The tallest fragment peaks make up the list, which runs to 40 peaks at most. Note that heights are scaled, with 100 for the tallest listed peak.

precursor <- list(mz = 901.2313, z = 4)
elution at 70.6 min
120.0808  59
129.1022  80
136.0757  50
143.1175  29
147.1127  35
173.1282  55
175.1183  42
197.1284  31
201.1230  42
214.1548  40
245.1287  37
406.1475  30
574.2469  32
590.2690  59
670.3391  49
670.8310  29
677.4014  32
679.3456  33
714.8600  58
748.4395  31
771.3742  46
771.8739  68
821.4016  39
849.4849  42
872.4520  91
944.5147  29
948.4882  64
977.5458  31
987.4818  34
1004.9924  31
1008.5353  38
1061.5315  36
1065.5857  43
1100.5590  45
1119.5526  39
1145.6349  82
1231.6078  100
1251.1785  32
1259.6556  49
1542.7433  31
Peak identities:
y1 +K	147.1127
y6	677.4014
y7 +A	748.4395
y8 +T	849.4849
y9 +Q	977.5458
y11 +PA	1145.6349
b2 +[+26.0157]-FA	245.1287
b5 +AEE	574.2469
b8 +FKV	948.4882
b18 2+	944.5147
y1-H2O	129.1022
b13-H2O 2+	679.3456
b14-H2O 2+	714.8600
F immonium	120.0808
Rank 1: [+26.0157]-FAAEEFKVPAATSAIITNDGIGINPAQTAGNVFLK
Reliability: 0.35
Competing matches: none
Observed mass: 3600.896 Da

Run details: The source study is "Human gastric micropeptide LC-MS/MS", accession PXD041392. Organism of origin: Homo sapiens. Conditions of this sample: extract: 3-10 kDa ultrafiltration fraction. enzyme=trypsin. Peptides were fragmented with HCD and the spectra were recorded on Orbitrap Fusion Lumos.